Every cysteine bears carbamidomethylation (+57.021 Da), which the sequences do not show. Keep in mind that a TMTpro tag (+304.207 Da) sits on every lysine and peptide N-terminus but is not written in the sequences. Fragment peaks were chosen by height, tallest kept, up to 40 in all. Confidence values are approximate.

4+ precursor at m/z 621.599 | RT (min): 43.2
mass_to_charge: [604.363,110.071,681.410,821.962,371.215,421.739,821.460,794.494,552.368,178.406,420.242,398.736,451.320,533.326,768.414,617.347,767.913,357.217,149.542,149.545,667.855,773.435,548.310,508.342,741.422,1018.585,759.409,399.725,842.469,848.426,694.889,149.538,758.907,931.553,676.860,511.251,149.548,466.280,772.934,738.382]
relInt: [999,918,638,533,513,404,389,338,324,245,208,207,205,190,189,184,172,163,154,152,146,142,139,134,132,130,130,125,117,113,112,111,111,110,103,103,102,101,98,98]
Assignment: DIAHTPGVAADLSHIETK (prob. 99%)
Calculated monoisotopic mass: 2482.3677 Da; Intensity explained: 81%; Cleavages seen: 14 of 17; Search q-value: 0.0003; Organism: Homo sapiens; Measured neutral mass: 2482.367 Da; Peptide ends: one end was not made by the enzyme; Residues whose order the peaks leave open: G7-V8, A9-D11
Peak annotations: 110.071 is imm H; 371.215 is b4^2+; 420.242 is b1; 421.739 is b5^2+; 451.320 is y1; 466.280 is y5^2+; 511.251 is PGVAAD internal; 533.326 is b2; 548.310 is b8^2+; 552.368 is y2; 604.363 is b3; 617.347 is precursor-NH3^4+; 667.855 is b11-H2O^2+; 676.860 is b11^2+; 681.410 is y3; 694.889 is y10^2+; 741.422 is b4; 767.913 is b13-H2O^2+; 768.414 is b13-H2O^2+ isotope; 772.934 is y12^2+; 773.435 is y12^2+ isotope; 794.494 is y4; 821.460 is y13^2+; 821.962 is y13^2+ isotope; 842.469 is b5; 931.553 is y5; 1018.585 is y6

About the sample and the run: The origin of the sample is Homo sapiens. Conditions of this sample: strain: HCT116; material: cell lysate; extract: soluble fraction after 48-58 °C heat gradient; multiplexed treatments: water control, O-acetyl-ADP-ribose, ADP-ribose, nicotinamide, NAD, AMP (1 mM each). Peptides were produced with trypsin as the protease. Peptides were fragmented with HCD and the spectra were recorded on Orbitrap Fusion Lumos.